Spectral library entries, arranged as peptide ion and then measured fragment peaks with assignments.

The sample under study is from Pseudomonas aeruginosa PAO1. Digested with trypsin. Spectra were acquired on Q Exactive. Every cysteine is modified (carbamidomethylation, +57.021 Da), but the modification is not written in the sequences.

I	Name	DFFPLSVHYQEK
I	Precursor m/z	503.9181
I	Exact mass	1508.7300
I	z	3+
m/z	INTENSITY	annotation
110.0720	39	immonium H
120.0808	631	immonium F
129.1024	175	y1-H2O
130.0865	45	y1-NH3
133.0860	33
136.0754	50	immonium Y
147.1127	65	y1
157.1333	59
159.0764	401
159.0901	44
167.0554	127
168.0542	41
169.0977	38
173.1286	140
175.0863	43
175.1189	142
178.0527	64
183.1496	226
187.0708	195
199.1812	44
201.1233	150
210.0252	143
211.1443	117
212.1059	40
218.1494	44
227.1749	44
229.1177	38
235.1073	617	a2
242.6653	227
245.1288	53
256.0924	171
263.1008	101	b2
274.1031	201
282.1808	49
299.0617	208
305.6660	35
365.2151	48
369.1784	107
380.0079	35
386.2137	234
387.2682	36
411.2241	42
416.0360	163
436.2534	102
482.2576	50
484.3235	1000
502.2637	51	y8^2+
507.2931	315
539.2809	124
541.7794	42	y9-H2O^2+
550.7897	235	y9^2+
556.3208	135
567.2781	35	y4
582.3112	51
595.9727	156
599.3492	248
610.3165	256
618.3181	35
620.3769	551
633.6674	100
665.3813	53
669.3991	43
681.3789	34
689.3560	58
695.3814	50
704.3348	100	y5
709.3895	176
712.4327	163
733.4655	181
778.4647	36
780.4248	52
783.4688	113
795.4700	150
803.4044	40	y6
820.4890	345
842.4495	114
890.4329	153	y7
1003.5129	192	y8
1026.5580	59
END
Reliability: confident, 99%

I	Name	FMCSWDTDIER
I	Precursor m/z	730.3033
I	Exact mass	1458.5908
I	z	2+
m/z	INTENSITY	annotation
101.0712	128
104.0527	106	immonium M
110.0712	37
120.0722	24
120.0806	514	immonium F
129.0656	27
129.1021	155
130.0647	69
130.0860	38
133.0429	433	immonium C(cam)
141.1020	30
147.1119	69
149.0739	39
157.0597	74
158.0946	30	y1-NH3
159.0913	120	immonium W
160.0427	24
169.0967	26
175.1189	322	y1
176.0193	23
178.0530	132
194.0294	29
197.1281	27
200.1385	65
201.1230	23
203.1177	807
210.0253	295
212.0221	23
212.0402	99
216.0973	41
220.0735	88	internal-CS-CO
230.0574	23	internal-CS-H2O
240.1323	35
248.0695	156	internal-CS
251.1209	928	a2
254.1473	25
268.1637	38
276.1674	22
279.1157	227	b2
284.0567	57
288.0997	22
292.0757	66	internal-MC
304.1591	85	y2
311.1696	37
329.1236	70
331.1214	24
347.1355	100
399.2037	30
411.1483	23	a3
416.1361	38
417.2454	240	y3
425.1116	22
430.2275	22
439.1466	147	b3
446.2023	70
458.2329	22
488.2529	117
501.2756	41
502.2626	339
527.3175	23
530.2969	22
531.2916	27
532.2681	109	y4
552.9833	173
582.2383	40	y9-H2O^2+
591.2408	103
601.3442	25
614.3574	36
633.2229	23
633.3201	483	y5
646.3252	35
670.2668	24
678.7640	36
684.2610	29
748.3463	602	y6
775.3691	27
787.4053	24
795.3867	71
844.4329	106
862.3929	110
901.4620	393
931.4958	116
932.4846	64
934.4249	579	y7
1003.4362	34
1014.5436	293
1015.5338	69
1021.4579	856	y8
1030.5691	182
1072.4536	26
1111.5725	26
1113.6023	73
1128.5840	25
1163.4668	37	y9-H2O
1164.4589	157	y9-NH3
1165.4451	26
1181.4886	1000	y9
1192.7333	28
1257.6902	30
1312.5146	35
END
Reliability: confident, 99%

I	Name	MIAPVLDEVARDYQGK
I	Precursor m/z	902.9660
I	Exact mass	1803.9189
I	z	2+
m/z	INTENSITY	annotation
129.1021	57	y1-H2O
141.1022	36	internal-AP-CO
147.1124	46	y1
169.0973	54	internal-AP
169.1333	208	internal-PV-CO
172.1155	68
178.0538	38
186.1237	42	y2-H2O
197.1285	180	internal-PV
204.1339	247	y2
210.0251	162
216.0981	33
217.1367	671	a2
245.1318	592	b2
263.1390	50
268.1646	65	internal-APV
272.1722	34
310.2130	52	internal-PVL
315.1661	48	y3-NH3
316.1696	219	b3
346.1754	136
413.2210	41	b4
425.2399	144	internal-PVLD
445.2466	33
495.2558	63	y4
512.2914	58	b5
610.2834	38	y5
647.3268	62	y11^2+
696.8580	56	y12^2+
736.8784	38	y13-NH3^2+
745.3846	1000	y13^2+
766.3755	45	y6
772.3932	38	y14-NH3^2+
780.8998	346	y14^2+
837.4233	217	y7
936.4861	116	y8
995.5195	44
1065.5286	196	y9
1100.5651	42
1180.5540	311	y10
1181.5758	142
1293.6339	393	y11
1310.6897	41	b12
1392.7059	110	y12
1473.7235	46	b13
1489.7670	667	y13
1560.7960	239	y14
1561.8250	156
1601.7994	60	b14
END
Reliability: confident, 99%

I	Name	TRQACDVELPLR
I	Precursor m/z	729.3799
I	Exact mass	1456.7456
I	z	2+
m/z	INTENSITY	annotation
110.0713	51
115.0214	69
120.0810	75
129.1024	201
136.0757	90
160.0434	101
172.0062	650
175.0532	85
175.1189	495	y1
176.0200	476
178.0535	287
198.0217	90
210.0251	845
212.0409	183
227.1754	72
241.1306	98	b2-NH3
258.1555	98	b2
263.0150	471
279.0454	108
281.0236	92
289.0308	1000
305.0714	57
368.2288	193	y3-NH3
385.2534	107	y3
498.3398	307	y4
500.0638	60
707.3654	304
720.8853	67
721.3630	72
726.4456	351	y6
732.3097	420	b6
741.3492	230
818.9490	63
840.4869	256
852.8967	76
960.4188	350	b8
1001.5081	100	y8
1072.5360	103	y9
1073.4937	220	b9
1074.5149	73
1200.6116	187	y10
END
Reliability: confident, 99%